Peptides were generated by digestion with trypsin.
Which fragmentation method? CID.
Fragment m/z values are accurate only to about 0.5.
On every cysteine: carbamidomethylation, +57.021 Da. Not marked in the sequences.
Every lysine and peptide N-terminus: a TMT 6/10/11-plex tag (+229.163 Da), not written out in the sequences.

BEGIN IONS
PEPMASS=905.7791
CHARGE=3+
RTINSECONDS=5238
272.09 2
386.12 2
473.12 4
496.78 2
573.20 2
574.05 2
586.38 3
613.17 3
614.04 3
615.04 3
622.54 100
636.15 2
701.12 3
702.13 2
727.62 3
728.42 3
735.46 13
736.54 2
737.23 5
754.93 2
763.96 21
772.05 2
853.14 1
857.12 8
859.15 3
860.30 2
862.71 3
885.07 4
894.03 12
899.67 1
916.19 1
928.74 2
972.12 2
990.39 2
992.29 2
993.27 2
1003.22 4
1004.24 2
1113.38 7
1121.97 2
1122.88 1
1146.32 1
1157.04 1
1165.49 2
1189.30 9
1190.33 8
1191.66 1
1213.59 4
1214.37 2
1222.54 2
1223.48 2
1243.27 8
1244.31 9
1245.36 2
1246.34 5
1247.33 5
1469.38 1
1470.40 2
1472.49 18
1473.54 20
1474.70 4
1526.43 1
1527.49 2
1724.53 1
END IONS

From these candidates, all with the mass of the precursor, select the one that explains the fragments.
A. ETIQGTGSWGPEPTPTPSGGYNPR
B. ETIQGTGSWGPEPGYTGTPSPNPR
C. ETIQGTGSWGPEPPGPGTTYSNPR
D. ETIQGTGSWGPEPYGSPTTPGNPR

C.

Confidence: 0.99
Peaks accounted for: 272.09 y2+; 473.12 y4+; 573.20 b3+; 613.17 y12-H2O++; 622.54 y12++; 701.12 b4+; 727.62 b12-H2O++; 735.46 y14++; 737.23 y6+; 763.96 y15++; 857.12 y16++; 859.15 b6+; 860.30 b6+ M+1; 1003.22 b8+; 1004.24 b8+ M+1; 1121.97 b20++; 1189.30 b9+; 1190.33 b9+ M+1; 1213.59 b22-H2O++; 1222.54 b22++; 1243.27 y12+; 1246.34 b10+; 1472.49 b12+; 1473.54 b12+ M+1; 1526.43 y15+; 1527.49 y15+ M+1